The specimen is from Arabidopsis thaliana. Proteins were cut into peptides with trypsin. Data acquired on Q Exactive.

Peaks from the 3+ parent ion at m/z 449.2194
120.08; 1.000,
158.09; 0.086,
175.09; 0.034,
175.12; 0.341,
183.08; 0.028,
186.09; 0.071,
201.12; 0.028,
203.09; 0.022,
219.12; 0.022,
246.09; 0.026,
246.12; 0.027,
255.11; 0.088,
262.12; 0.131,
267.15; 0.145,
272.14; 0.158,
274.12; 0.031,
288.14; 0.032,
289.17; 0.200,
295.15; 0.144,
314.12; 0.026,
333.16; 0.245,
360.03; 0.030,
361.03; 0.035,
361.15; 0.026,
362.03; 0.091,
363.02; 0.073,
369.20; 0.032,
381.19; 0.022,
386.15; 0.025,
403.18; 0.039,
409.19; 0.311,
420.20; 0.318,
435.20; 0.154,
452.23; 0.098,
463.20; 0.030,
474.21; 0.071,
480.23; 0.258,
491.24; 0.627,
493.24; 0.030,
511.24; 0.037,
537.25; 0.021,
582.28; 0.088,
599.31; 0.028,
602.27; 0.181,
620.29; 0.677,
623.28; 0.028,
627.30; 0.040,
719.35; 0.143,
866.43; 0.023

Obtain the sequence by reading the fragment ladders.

For precursor m/z 449.2194 and charge 3+: neutral mass 1344.636 Da.

From a start of water plus a proton (19.018), the y ions read from the C-terminal end:
y1 175.12: +156.10 = R
y2 289.17: +114.05 = N
y3 420.20: +131.03 = M
y4 491.24: +71.04 = A
y5 620.29: +129.05 = E
y6 719.35: +99.06 = V
y7 866.43: +147.08 = F
Remainder from the last y ion to MH+: 479.21 = a gap that this step does not resolve

b series from the N-terminal end, starting value H+ (1.007):
b2 295.15: +294.14 = possibly F + F
b3 409.19: +114.04 = N
b4 480.23: +71.04 = A
b5 627.30: +147.07 = F

What the steps support is <294.14>NAFVEAMNR; they leave the rest open.

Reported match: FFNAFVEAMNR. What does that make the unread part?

- FF: calculated 294.137, observed 294.14
Peptide mass: 1344.628 Da (calculated).

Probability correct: 0.99
Peak annotations: 175.12 is y1 +R; 289.17 is y2 +N; 420.20 is y3 +M; 491.24 is y4 +A; 246.12 is y4²⁺; 620.29 is y5 +E; 719.35 is y6 +V; 866.43 is y7 +F; 295.15 is b2 +FF; 409.19 is b3 +N; 480.23 is b4 +A; 627.30 is b5 +F; 158.09 is y1-NH3; 272.14 is y2-NH3; 403.18 is y3-NH3; 474.21 is y4-NH3; 602.27 is y5-H2O; 463.20 is b4-NH3; 267.15 is a2; 381.19 is a3; 452.23 is a4; 175.09 is internal AM-CO; 186.09 is internal NA; 203.09 is internal AM; 219.12 is internal AF; 246.09 is internal MN; 262.12 is internal FN; 333.16 is internal FNA; 120.08 is imm F